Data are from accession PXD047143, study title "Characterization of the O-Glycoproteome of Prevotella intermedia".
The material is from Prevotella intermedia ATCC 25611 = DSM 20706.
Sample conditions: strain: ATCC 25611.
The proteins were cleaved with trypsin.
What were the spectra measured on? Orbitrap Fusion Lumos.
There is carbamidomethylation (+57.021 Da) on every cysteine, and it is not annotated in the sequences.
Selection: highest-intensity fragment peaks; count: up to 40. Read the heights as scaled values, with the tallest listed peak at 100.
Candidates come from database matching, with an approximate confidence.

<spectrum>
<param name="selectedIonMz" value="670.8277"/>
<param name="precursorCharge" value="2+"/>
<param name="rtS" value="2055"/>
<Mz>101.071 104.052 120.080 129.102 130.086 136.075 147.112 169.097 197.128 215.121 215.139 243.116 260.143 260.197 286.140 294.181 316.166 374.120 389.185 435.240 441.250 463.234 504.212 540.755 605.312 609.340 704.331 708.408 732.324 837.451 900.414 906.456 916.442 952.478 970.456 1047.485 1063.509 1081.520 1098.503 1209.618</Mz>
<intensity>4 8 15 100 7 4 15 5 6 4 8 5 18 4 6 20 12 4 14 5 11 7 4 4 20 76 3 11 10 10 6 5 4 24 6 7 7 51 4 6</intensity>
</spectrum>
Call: MKEDEVPAFFK (90%)
Modifications: none | Formula: C62H93N13O18S | Calculated monoisotopic mass: 1339.6482 Da | Matched intensity: 89% | Bond coverage: 9 of 10 | Termini: one end was not made by the enzyme | Stretches of unproven order: P7-A8
Fragment annotation: 129.102 (y1-H2O), 609.340 (y5), 1081.520 (y9), 952.478 (y8), 605.312 (y10++), 294.181 (y2), 260.143 (b2), 147.112 (y1), 120.080 (Imm-F), 389.185 (b3), 316.166 (PAF internal), 708.408 (y6), 441.250 (y3), 837.451 (y7), 732.324 (b6), 104.052 (Imm-M), 130.086 (y1-NH3), 1063.509 (y9-H2O), 1047.485 (b9), 463.234 (PAFF internal), 900.414 (b8), 1209.618 (y10), 197.128 (VP internal), 169.097 (PA internal), 243.116 (b2-NH3), 504.212 (b4), 374.120 (EDE internal), 704.331 (a6)